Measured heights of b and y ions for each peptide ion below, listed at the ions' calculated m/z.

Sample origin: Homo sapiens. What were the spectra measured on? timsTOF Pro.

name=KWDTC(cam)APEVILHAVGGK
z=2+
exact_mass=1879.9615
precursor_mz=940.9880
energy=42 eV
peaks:
1. {261.16, 833} "y3"
2. {360.22, 999} "y4"
3. {430.21, 888} "b3"
4. {431.26, 527} "y5"
5. {568.32, 375} "y6"
6. {681.40, 833} "y7"
7. {794.49, 513} "y8"
8. {893.56, 902} "y9"
9. {1119.65, 638} "y11"
10. {1450.71, 125} "b12"
11. {1451.77, 319} "y14"
END

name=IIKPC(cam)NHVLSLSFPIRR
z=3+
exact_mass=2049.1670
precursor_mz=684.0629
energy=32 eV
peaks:
1. {227.18, 477} "b2"
2. {452.32, 102} "b4"
3. {481.77, 659} "b8²⁺"
4. {488.29, 999} "y8²⁺"
5. {538.31, 579} "b9²⁺"
6. {541.36, 227} "y4"
7. {544.83, 488} "y9²⁺"
8. {594.37, 500} "y10²⁺"
9. {662.90, 511} "y11²⁺"
10. {719.92, 568} "y12²⁺"
11. {726.40, 352} "b6"
12. {799.93, 431} "y13²⁺"
13. {848.46, 976} "y14²⁺"
14. {912.51, 931} "y15²⁺"
15. {975.57, 386} "y8"
END

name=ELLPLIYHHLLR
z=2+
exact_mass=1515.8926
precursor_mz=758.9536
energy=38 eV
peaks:
1. {356.22, 466} "b3"
2. {538.35, 266} "y4"
3. {566.35, 999} "b5"
4. {675.40, 120} "y5"
5. {838.47, 546} "y6"
6. {951.55, 546} "y7"
7. {1064.64, 133} "y8"
8. {1161.69, 799} "y9"
9. {1274.77, 133} "y10"
10. {1342.79, 706} "b11"
END

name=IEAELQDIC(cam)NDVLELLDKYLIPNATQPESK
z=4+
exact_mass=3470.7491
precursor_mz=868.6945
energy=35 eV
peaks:
1. {243.13, 232} "b2"
2. {443.21, 246} "b4"
3. {460.24, 256} "y4"
4. {486.24, 999} "y9²⁺"
5. {542.79, 165} "y10²⁺"
6. {556.30, 118} "b5"
7. {599.33, 182} "y11²⁺"
8. {684.36, 249} "b6"
9. {689.35, 198} "y6"
10. {760.38, 185} "y7"
11. {799.38, 77} "b7"
12. {802.42, 182} "y14²⁺"
13. {874.43, 108} "y8"
14. {912.47, 192} "b8"
15. {915.50, 131} "y16²⁺"
16. {971.48, 370} "y9"
17. {980.03, 178} "y17²⁺"
18. {1036.57, 141} "y18²⁺"
19. {1072.50, 81} "b9"
20. {1084.56, 64} "y10"
21. {1086.10, 148} "y19²⁺"
22. {1138.06, 141} "b19²⁺"
23. {1143.61, 151} "y20²⁺"
24. {1194.60, 151} "b20²⁺"
25. {1197.65, 148} "y11"
26. {1200.64, 101} "y21²⁺"
27. {1251.15, 74} "b21²⁺"
28. {1301.57, 34} "b11"
29. {1337.19, 108} "y23²⁺"
30. {1394.71, 77} "y24²⁺"
31. {1400.64, 84} "b12"
32. {1513.72, 34} "b13"
33. {1642.76, 77} "b14"
END

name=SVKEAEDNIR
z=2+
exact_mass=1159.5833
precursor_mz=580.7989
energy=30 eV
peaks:
1. {315.20, 364} "b3"
2. {402.25, 310} "y3"
3. {444.25, 594} "b4"
4. {515.28, 135} "b5"
5. {517.27, 513} "y4"
6. {646.32, 513} "y5"
7. {717.35, 999} "y6"
8. {759.35, 257} "b7"
9. {846.40, 959} "y7"
10. {974.49, 783} "y8"
END

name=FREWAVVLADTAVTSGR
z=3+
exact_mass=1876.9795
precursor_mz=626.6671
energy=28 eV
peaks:
1. {319.17, 657} "y3"
2. {395.21, 428} "b6²⁺"
3. {420.22, 742} "y4"
4. {444.74, 999} "b7²⁺"
5. {501.28, 200} "b8²⁺"
6. {519.29, 304} "y5"
7. {590.33, 495} "y6"
8. {644.84, 485} "b11²⁺"
9. {691.37, 314} "y7"
10. {789.40, 438} "b6"
11. {806.40, 495} "y8"
12. {877.44, 247} "y9"
13. {888.47, 485} "b7"
14. {990.52, 457} "y10"
15. {1001.56, 419} "b8"
16. {1288.67, 514} "b11"
END

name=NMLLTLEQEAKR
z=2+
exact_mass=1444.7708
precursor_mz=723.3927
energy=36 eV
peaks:
1. {246.09, 527} "b2"
2. {359.17, 327} "b3"
3. {374.25, 672} "y3"
4. {472.26, 182} "b4"
5. {573.31, 91} "b5"
6. {631.35, 944} "y5"
7. {760.39, 618} "y6"
8. {873.48, 818} "y7"
9. {974.53, 999} "y8"
10. {1072.53, 400} "b9"
11. {1087.61, 291} "y9"
12. {1200.69, 173} "y10"
END

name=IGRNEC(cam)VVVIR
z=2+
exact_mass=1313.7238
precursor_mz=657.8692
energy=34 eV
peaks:
1. {441.26, 269} "b4"
2. {486.34, 663} "y4"
3. {570.30, 327} "b5"
4. {585.41, 739} "y5"
5. {745.44, 355} "y6"
6. {928.47, 327} "b8"
7. {988.52, 999} "y8"
8. {1027.54, 336} "b9"
9. {1140.62, 528} "b10"
END

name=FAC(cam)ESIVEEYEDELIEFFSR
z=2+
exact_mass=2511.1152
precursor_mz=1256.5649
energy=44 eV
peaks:
1. {409.22, 378} "y3"
2. {508.19, 407} "b4"
3. {556.29, 369} "y4"
4. {595.22, 194} "b5"
5. {685.33, 999} "y5"
6. {708.30, 582} "b6"
7. {798.41, 659} "y6"
8. {807.37, 941} "b7"
9. {911.50, 291} "y7"
10. {936.41, 213} "b8"
11. {1040.54, 97} "y8"
12. {1065.46, 97} "b9"
13. {1155.57, 437} "y9"
14. {1228.52, 97} "b10"
15. {1284.61, 340} "y10"
16. {1357.56, 233} "b11"
17. {1447.67, 87} "y11"
18. {1576.72, 204} "y12"
19. {1601.63, 213} "b13"
END

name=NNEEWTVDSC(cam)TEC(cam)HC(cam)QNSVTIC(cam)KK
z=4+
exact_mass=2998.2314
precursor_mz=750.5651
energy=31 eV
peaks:
1. {229.09, 101} "b2"
2. {358.14, 999} "b3"
3. {418.24, 213} "y7²⁺"
4. {435.24, 382} "y3"
5. {487.18, 696} "b4"
6. {539.29, 573} "y9²⁺"
7. {548.32, 393} "y4"
8. {619.30, 112} "y10²⁺"
9. {649.37, 898} "y5"
10. {673.26, 101} "b5"
11. {687.83, 707} "y11²⁺"
12. {748.44, 326} "y6"
13. {767.85, 393} "y12²⁺"
14. {774.31, 651} "b6"
15. {832.37, 842} "y13²⁺"
16. {835.47, 101} "y7"
17. {882.89, 471} "y14²⁺"
18. {1006.43, 281} "y16²⁺"
19. {1063.94, 730} "y17²⁺"
20. {1077.57, 539} "y9"
21. {1113.47, 213} "y18²⁺"
22. {1164.00, 449} "y19²⁺"
23. {1257.04, 618} "y20²⁺"
24. {1534.69, 618} "y12"
END

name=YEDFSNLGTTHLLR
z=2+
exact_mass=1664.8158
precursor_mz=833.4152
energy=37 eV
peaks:
1. {288.20, 652} "y2"
2. {293.11, 472} "b2"
3. {401.29, 153} "y3"
4. {408.14, 805} "b3"
5. {538.35, 291} "y4"
6. {555.21, 763} "b4"
7. {639.39, 999} "y5"
8. {642.24, 500} "b5"
9. {740.44, 999} "y6"
10. {756.28, 486} "b6"
11. {797.46, 791} "y7"
12. {869.37, 874} "b7"
13. {910.55, 583} "y8"
14. {1024.59, 749} "y9"
15. {1027.44, 125} "b9"
16. {1111.62, 846} "y10"
17. {1258.69, 860} "y11"
18. {1373.72, 500} "y12"
19. {1378.63, 402} "b12"
20. {1491.71, 472} "b13"
END

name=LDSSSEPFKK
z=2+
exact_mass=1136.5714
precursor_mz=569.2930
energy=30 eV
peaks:
1. {490.21, 999} "b5"
2. {519.33, 952} "y4"
3. {648.37, 765} "y5"
4. {735.40, 390} "y6"
5. {822.44, 765} "y7"
6. {863.38, 156} "b8"
7. {909.47, 671} "y8"
8. {1024.49, 297} "y9"
END